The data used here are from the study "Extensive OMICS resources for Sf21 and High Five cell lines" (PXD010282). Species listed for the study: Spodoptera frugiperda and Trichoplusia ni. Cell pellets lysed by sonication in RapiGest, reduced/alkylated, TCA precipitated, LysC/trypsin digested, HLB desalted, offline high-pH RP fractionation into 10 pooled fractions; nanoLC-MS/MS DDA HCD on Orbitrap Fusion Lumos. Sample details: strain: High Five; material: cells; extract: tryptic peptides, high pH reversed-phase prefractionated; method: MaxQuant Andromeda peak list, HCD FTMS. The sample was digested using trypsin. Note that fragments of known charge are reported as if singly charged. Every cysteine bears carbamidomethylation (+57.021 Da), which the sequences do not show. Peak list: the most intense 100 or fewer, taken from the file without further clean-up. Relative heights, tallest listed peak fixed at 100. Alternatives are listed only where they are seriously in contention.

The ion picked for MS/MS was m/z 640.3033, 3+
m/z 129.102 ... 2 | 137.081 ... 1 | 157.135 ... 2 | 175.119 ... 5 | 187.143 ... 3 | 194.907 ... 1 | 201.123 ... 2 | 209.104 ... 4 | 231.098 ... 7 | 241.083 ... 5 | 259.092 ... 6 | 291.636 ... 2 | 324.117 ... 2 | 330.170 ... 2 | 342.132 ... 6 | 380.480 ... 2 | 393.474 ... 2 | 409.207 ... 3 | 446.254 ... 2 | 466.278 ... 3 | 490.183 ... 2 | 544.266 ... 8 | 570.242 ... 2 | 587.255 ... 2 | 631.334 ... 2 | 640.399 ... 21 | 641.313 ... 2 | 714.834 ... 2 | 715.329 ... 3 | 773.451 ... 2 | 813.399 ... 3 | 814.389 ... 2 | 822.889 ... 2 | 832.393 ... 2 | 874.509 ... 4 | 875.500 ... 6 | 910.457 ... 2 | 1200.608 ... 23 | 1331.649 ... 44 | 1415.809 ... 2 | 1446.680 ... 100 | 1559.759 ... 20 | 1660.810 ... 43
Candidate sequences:
1. EETLDMLEQGQAENRR (0.90)
Elemental formula: C76H127N25O31S; Bonds covered: 7 of 15; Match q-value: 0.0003; Protein: GDT1 family protein (LOC113494216, A0A7E5VJ73); Location: 164-179; Precursor neutral mass: 1917.888 Da
Ion assignments:
ion	m/z
y1	175.119
a2	231.098
b2-H2O	241.083
b2	259.092
b3-H2O	342.132
y9 2+	544.266
b5-H2O	570.242
y12-H2O 2+	714.834
y12-NH3 2+	715.329
y7-NH3	813.399
y10	1200.608
y11	1331.649
y12	1446.680
y13	1559.759
y14	1660.810